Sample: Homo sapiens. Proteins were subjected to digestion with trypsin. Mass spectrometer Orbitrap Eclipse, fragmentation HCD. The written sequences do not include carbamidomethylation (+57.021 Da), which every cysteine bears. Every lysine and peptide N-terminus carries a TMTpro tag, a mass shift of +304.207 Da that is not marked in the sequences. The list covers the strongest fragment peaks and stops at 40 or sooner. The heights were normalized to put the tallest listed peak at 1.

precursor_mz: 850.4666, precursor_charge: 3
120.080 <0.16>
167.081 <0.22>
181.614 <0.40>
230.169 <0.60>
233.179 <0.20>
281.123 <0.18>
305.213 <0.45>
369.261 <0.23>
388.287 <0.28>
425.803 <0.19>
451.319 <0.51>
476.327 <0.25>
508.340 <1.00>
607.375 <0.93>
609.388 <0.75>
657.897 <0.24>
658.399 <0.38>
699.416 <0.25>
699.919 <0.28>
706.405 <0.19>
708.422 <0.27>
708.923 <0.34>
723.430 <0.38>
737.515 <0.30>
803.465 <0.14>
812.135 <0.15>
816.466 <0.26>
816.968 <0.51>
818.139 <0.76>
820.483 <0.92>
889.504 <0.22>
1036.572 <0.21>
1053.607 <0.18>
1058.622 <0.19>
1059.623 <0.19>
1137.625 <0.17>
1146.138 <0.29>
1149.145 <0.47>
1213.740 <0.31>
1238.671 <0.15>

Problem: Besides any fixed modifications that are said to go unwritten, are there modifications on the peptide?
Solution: Yes. The peptide carries the following: phosphorylation on S9.

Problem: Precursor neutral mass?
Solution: Computed: 2548.378 Da. Method: (m/z − 1.00728) × 3.

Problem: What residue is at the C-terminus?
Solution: K, lysine.

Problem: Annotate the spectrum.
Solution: 451.319 [y1 +K], 508.340 [y2 +G], 609.388 [y3 +T], 723.430 [y4 +N], 820.483 [y5 +P], 737.515 [b1 +K], 369.261 [b1++], 425.803 [b2++ +L], 476.327 [b3++ +T], 1213.740 [b5 +FD], 607.375 [b5++], 657.897 [b6++ +T], 708.422 [b7++ +T], 706.405 [y4-NH3], 889.504 [y6-H3PO4], 1036.572 [y7-H3PO4], 1137.625 [y8-H3PO4], 1238.671 [y9-H3PO4], 699.416 [b7-H2O++], 816.466 [b9-H3PO4++], 120.080 [imm(F)], 305.213 [intact tag], 658.399 [b6++ isotope], 699.919 [b7-H2O++ isotope], 708.923 [b7++ isotope], 816.968 [b9-H3PO4++ isotope]

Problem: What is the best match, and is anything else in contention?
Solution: KLTFDTTFS[Phospho]PNTGK
Posterior probability: 99%
Other contenders: none

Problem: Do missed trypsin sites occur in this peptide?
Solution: 1 left uncut: after K1.

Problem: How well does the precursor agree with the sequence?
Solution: Against the calculated m/z of 850.4659, the error is +0.8 ppm.

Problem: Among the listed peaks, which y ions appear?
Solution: y1, y2, y3, y4 and y5.

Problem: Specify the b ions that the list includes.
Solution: b1, b2, b3, b5, b6 and b7.